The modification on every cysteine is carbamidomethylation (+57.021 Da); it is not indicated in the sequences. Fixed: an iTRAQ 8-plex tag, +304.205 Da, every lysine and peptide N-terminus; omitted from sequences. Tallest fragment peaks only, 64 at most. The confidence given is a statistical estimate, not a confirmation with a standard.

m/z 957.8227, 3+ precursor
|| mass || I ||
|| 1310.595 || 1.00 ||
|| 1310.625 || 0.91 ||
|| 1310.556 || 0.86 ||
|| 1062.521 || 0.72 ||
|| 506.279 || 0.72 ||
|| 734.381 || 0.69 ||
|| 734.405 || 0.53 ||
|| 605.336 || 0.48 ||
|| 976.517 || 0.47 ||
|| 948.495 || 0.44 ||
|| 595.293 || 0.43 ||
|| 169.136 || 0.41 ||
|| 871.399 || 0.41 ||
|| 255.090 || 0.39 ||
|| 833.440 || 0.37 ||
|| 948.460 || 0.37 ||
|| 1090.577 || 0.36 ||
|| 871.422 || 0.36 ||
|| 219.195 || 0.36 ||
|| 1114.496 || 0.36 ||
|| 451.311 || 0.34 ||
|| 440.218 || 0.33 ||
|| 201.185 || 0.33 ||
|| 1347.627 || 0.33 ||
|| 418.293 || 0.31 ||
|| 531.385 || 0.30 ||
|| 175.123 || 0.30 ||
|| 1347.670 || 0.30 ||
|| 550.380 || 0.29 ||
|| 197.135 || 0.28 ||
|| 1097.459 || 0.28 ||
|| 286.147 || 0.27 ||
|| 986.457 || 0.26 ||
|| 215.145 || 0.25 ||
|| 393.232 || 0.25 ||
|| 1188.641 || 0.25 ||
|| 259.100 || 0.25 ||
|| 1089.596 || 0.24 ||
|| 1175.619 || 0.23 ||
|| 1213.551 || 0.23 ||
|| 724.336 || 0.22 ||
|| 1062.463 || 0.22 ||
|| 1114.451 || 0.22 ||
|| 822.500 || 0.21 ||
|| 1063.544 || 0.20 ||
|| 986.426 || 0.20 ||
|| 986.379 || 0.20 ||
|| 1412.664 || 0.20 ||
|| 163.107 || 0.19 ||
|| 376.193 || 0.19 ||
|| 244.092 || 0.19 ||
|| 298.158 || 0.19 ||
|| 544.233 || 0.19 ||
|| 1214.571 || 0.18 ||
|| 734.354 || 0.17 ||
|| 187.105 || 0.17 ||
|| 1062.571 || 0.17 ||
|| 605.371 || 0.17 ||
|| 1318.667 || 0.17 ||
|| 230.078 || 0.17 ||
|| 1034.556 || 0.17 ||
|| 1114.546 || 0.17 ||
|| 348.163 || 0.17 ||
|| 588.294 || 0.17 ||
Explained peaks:
* 393.23 = y(3)
* 595.29 = y(5)
* 298.16 = y(5)++
* 724.34 = y(6)
* 871.42 = y(7)
* 986.43 = y(8)
* 1114.50 = y(9)
* 1213.55 = y(10)
* 1310.63 = y(11)
* 506.28 = b(2)
* 734.41 = b(4)
* 948.50 = b(6)
* 1062.52 = b(7)
* 1175.62 = b(8)
* 1347.67 = b(10)
* 376.19 = y(3)-NH3
* 1097.46 = y(9)-NH3
Match: SNVEVDNIGDLTPVQDFEAMFAR (very high)
Formula: C118[13C]7H195N32[15N]O42S
Calculated mass: 2870.4063 Da
Precursor mass error: +13.9 ppm
Backbone bonds with an ion: 14 of 22
Protein match: ATP-dependent DNA helicase 2 subunit KU80 (Ahy_A02g006247, A0A445E9Q4)
Order not fixed by the main ion series: S1-N2, V3-E4, V5-D6, G9-D10, L11-T12, A19-M20, F21-R23

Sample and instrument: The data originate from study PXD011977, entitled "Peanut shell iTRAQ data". Species: Arachis hypogaea. Sample conditions: run type: fraction series; material: shell; extract: high-pH reversed-phase peptide fraction; itraq channels: mixed treatment conditions. Cleavage enzyme: trypsin. Measured on TripleTOF 5600.